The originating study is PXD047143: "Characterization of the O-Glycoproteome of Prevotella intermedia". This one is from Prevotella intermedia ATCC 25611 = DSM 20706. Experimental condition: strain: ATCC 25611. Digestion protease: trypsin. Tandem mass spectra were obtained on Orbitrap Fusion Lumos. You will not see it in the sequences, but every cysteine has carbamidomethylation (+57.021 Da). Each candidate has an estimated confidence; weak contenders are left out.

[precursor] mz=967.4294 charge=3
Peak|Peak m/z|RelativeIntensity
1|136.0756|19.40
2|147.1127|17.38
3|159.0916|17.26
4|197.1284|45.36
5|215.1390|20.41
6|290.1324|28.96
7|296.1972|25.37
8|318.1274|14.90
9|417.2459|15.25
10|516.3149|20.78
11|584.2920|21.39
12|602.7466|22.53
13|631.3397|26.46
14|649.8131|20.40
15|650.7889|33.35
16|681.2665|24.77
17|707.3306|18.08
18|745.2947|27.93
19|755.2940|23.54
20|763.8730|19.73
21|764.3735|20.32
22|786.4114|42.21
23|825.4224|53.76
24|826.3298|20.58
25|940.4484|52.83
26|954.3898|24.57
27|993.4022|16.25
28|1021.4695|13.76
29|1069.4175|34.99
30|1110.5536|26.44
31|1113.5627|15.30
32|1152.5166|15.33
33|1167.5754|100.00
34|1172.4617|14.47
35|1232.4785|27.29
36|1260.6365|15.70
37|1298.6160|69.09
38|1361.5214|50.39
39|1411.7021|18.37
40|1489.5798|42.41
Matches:
- MWDNAHAQDYEQIMGGIDGHDVNGVK | 99%
Modifications: none | Formula: C123H182N36O42S2 | Intensity explained: 70% | Backbone bonds with an ion: 17 of 25 | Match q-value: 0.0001 | Protein match: DUF2723 domain-containing protein (CLI71_05220, A0A2A6EG61)
Peaks accounted for: {"Imm-Y": 136.0756, "y1": 147.1127, "Imm-W": 159.0916, "a2": 290.1324, "b2": 318.1274, "y4": 417.2459, "y5": 516.3149, "y12 2+": 584.2920, "y6": 631.3397, "y13 2+": 649.8131, "b11 2+": 681.2665, "b12 2+": 745.2947, "b6": 755.2940, "y8": 825.4224, "b7": 826.3298, "y9": 940.4484, "b8": 954.3898, "b9": 1069.4175, "y11": 1110.5536, "y12": 1167.5754, "b10": 1232.4785, "y13": 1298.6160, "b11": 1361.5214, "y14": 1411.7021, "b12": 1489.5798}